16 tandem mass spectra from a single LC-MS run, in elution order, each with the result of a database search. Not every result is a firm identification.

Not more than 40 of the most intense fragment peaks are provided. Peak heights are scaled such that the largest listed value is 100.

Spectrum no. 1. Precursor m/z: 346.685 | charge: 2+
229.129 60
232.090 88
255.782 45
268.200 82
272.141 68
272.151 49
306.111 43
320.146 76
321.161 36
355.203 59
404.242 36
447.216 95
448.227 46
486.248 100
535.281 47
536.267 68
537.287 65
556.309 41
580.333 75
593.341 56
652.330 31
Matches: unassigned
Precursor neutral mass: 691.355 Da

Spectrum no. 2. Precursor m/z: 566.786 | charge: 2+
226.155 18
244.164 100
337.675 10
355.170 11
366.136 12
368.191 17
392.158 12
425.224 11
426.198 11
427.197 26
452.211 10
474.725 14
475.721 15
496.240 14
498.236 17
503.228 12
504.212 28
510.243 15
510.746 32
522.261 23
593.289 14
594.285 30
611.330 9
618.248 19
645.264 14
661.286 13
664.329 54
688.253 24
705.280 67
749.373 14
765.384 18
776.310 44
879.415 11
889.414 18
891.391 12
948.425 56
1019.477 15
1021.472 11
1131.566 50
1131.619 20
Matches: none found
Precursor neutral mass: 1131.557 Da

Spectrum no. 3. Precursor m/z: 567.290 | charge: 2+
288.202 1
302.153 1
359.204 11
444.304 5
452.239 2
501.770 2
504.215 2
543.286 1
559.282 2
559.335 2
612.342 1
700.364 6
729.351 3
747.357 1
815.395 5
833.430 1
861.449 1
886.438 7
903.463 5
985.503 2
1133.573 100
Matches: unknown
Precursor neutral mass: 1132.565 Da

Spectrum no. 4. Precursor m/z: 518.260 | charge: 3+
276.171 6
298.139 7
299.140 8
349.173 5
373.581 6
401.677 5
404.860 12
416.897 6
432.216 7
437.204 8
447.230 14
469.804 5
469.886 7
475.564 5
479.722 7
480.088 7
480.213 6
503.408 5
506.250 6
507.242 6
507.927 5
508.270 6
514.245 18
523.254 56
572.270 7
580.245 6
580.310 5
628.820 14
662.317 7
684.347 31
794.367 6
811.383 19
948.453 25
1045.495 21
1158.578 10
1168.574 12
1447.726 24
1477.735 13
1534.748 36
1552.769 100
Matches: unidentified
Precursor neutral mass: 1551.758 Da

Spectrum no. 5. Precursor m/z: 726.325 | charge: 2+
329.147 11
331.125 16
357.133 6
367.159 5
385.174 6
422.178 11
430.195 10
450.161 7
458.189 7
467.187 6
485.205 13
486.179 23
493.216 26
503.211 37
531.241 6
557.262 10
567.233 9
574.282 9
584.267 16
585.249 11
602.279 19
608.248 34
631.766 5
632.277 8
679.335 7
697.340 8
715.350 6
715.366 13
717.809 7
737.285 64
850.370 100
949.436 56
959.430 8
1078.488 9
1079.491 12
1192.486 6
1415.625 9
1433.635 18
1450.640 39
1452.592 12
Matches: unassigned
Precursor neutral mass: 1450.635 Da

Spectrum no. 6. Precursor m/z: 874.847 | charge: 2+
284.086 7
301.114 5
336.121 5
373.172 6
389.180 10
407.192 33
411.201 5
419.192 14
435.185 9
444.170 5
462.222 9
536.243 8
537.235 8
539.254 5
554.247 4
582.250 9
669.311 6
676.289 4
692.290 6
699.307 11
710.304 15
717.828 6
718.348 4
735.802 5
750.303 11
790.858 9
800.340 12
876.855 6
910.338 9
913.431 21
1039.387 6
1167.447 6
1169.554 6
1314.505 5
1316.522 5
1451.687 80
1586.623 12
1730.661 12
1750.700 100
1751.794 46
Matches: unassigned
Precursor neutral mass: 1747.679 Da

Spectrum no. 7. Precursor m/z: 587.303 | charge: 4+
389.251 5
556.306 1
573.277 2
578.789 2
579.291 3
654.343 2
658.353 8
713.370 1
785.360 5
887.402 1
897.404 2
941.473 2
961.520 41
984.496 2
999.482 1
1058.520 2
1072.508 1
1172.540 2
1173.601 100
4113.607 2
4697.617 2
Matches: unassigned
Precursor neutral mass: 2345.183 Da

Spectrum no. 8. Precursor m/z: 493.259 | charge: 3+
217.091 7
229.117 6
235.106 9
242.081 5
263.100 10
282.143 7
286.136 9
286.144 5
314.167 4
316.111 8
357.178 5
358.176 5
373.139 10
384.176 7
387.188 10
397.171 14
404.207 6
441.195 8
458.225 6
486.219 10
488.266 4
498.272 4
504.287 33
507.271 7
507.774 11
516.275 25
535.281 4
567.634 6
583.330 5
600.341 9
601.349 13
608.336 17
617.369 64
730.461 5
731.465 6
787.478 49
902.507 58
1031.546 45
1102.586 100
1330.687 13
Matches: unknown
Precursor neutral mass: 1476.755 Da

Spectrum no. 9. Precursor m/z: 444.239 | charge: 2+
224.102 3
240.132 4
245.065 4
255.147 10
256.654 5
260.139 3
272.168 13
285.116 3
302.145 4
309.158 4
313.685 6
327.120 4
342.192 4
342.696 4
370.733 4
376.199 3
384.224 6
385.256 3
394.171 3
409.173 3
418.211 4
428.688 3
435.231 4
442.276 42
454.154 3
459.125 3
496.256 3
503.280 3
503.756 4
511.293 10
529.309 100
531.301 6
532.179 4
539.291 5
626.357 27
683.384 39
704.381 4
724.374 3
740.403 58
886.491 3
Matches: not identified
Precursor neutral mass: 886.463 Da

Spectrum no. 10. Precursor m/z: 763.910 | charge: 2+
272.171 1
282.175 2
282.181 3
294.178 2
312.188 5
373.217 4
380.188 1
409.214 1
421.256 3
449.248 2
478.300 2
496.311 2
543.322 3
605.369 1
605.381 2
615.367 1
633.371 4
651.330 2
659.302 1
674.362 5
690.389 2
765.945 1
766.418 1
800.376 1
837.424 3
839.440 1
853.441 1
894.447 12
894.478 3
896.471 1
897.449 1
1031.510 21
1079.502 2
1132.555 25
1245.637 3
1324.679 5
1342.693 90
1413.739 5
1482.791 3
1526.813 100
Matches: no reliable match
Precursor neutral mass: 1525.805 Da

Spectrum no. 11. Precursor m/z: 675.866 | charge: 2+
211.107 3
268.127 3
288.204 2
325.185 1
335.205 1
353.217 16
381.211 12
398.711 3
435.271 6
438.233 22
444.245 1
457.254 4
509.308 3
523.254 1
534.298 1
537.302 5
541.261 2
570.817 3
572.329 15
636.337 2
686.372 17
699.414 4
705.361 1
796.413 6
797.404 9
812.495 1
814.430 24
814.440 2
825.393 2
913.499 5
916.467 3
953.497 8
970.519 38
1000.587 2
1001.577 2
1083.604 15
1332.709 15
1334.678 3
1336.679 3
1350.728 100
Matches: no peptide assigned
Precursor neutral mass: 1349.717 Da

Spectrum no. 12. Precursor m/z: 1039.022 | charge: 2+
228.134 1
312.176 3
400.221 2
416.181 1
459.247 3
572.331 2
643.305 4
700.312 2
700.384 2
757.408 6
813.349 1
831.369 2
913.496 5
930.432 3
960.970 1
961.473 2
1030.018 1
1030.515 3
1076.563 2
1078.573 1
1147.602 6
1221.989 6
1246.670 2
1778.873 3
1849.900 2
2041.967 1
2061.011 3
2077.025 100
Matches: not identified
Precursor neutral mass: 2076.029 Da

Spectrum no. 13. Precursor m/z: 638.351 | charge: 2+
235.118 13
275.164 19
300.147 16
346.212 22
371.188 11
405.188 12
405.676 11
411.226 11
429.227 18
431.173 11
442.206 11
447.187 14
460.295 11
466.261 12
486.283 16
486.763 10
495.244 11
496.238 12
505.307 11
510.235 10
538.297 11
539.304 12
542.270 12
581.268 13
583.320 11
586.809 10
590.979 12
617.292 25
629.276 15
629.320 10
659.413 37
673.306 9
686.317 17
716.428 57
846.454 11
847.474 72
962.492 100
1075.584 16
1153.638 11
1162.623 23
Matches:
* LTVDGLEM(ox)LLR, less likely, 35%
Precursor neutral mass: 1274.687 Da
Peak assignments: 962.492 (y(8)); 847.474 (y(7)); 1162.623 (y(10)); 429.227 (b(4)); 411.226 (b(4)-H2O)

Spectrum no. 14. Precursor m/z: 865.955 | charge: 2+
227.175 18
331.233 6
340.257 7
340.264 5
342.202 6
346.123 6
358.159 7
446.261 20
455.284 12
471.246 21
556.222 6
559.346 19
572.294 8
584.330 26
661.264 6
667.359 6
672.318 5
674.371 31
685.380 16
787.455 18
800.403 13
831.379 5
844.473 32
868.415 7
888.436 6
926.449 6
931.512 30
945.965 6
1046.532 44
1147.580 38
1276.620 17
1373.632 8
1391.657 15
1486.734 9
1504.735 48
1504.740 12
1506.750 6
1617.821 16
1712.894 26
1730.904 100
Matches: unknown
Precursor neutral mass: 1729.895 Da

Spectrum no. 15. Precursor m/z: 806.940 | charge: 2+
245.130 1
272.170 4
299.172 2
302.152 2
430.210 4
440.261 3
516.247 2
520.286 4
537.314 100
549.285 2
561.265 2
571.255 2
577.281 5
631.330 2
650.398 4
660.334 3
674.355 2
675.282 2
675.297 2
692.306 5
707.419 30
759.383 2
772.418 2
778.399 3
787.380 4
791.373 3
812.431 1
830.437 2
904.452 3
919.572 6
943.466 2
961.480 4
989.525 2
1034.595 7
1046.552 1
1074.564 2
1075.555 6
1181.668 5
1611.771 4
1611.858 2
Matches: unassigned
Precursor neutral mass: 1611.865 Da
Some peaks fit a peptide that may have been co-isolated: MLGQFDLVGIPPAPR, 2+, precursor 805.94. Ions: 245.130 (b(2)); 272.170 (y(2)); 302.152 (b(3)); 430.210 (b(4)); 440.261 (y(4)); 537.314 (y(5)); 577.281 (b(5)); 650.398 (y(6)); 692.306 (b(6)); 707.419 (y(7)); 919.572 (y(9)); 961.480 (b(9)); 1034.595 (y(10)); 1074.564 (b(10)); 1181.668 (y(11))

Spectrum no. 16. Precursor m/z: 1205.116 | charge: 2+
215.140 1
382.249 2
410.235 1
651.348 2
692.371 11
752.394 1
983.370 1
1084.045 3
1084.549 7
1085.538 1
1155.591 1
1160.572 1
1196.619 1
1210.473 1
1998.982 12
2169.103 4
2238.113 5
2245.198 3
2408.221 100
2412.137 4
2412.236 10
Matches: unassigned
Precursor neutral mass: 2408.217 Da
Some peaks fit a peptide that may have been co-isolated: VAAPAPGQPGQSFTYALTFESLR, 2+, precursor 1204.62. Ions: 651.348 (y(5)); 692.371 (b(8)); 752.394 (y(6)); 1998.982 (y(18)); 2238.113 (y(21))

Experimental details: In terms of species, the sample is from Caulobacter vibrioides NA1000. Sample details: strain: NA1000; material: whole cells. Proteins were proteolysed with trypsin. Mass spectrometer: timsTOF Pro.